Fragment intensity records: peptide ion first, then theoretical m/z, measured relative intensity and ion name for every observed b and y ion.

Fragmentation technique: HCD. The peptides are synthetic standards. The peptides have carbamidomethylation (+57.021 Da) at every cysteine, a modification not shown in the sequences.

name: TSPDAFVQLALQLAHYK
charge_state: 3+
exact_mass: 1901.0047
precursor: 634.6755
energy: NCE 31
MZ: [147.113,189.087,310.176,316.182,380.211,436.753,447.235,472.272,518.272,528.814,592.843,619.272,631.356,642.377,715.911,718.341,751.430,759.415,808.943,846.399,857.470,872.499,943.536,1056.620,1184.679,1283.747,1430.815]
relInt: [11.0,100.0,41.0,4.0,5.0,16.0,50.0,8.0,44.0,6.0,4.0,3.0,45.0,5.0,5.0,1.0,9.0,34.0,10.0,1.0,22.0,40.0,37.0,20.0,13.0,7.0,2.0]
annotation: ["y1","b2","y2","y5^2","y6^2","y7^2","y3","y8^2","y4","y9^2","y10^2","b6","y5","y11^2","y12^2","b7","y13^2","y6","y14^2","b8","y15^2","y7","y8","y9","y10","y11","y12"]

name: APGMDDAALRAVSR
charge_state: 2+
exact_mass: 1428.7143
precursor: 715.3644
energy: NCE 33
MZ: [169.097,175.119,226.119,262.151,361.219,422.262,432.257,472.186,479.775,535.258,537.289,587.213,602.809,628.309,631.320,679.846,843.516,1255.610]
relInt: [11.0,45.0,13.0,8.0,6.0,97.0,11.0,11.0,100.0,6.0,6.0,15.0,9.0,8.0,71.0,47.0,15.0,10.0]
annotation: ["b2","y1","b3","y2","y3","y8^2","y4","b5","y9^2","b11^2","y10^2","b6","y11^2","b13^2","y12^2","y13^2","y8","b13"]

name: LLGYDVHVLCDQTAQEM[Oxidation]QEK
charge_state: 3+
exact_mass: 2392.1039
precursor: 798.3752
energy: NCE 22
MZ: [147.113,227.175,284.197,440.197,490.721,551.249,643.316,680.292,692.279,707.345,757.869,793.388,808.351,857.417,897.483,916.419,921.938,973.933,980.435,1010.567,1055.464,1059.485,1083.975,1140.517]
relInt: [3.6,35.7,3.6,3.6,7.1,7.1,3.6,14.3,7.1,10.7,17.9,42.8,21.4,7.1,3.6,7.1,3.6,7.1,17.9,7.1,3.6,3.6,100.0,10.7]
annotation: ["y1","b2","b3","y7^2","y8^2","y4","b11^2","y5","y11^2","b12^2","b13^2","b14^2","y6","b15^2","b8","y15^2","b16^2","y16^2","y8","b9","y17^2","b18^2","y18^2","y19^2"]

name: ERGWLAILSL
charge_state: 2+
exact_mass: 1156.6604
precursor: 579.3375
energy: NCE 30
MZ: [132.102,219.134,286.151,332.218,357.190,413.732,445.302,470.274,513.790,529.252,642.336,713.373,826.457,939.541,1026.573]
relInt: [15.0,81.0,1.0,14.0,10.0,14.0,2.0,8.0,8.0,1.0,8.0,48.0,100.0,64.0,9.0]
annotation: ["y1","y2","b2","y3","b6^2","b7^2","y4","b8^2","b9^2","b4","b5","b6","b7","b8","b9"]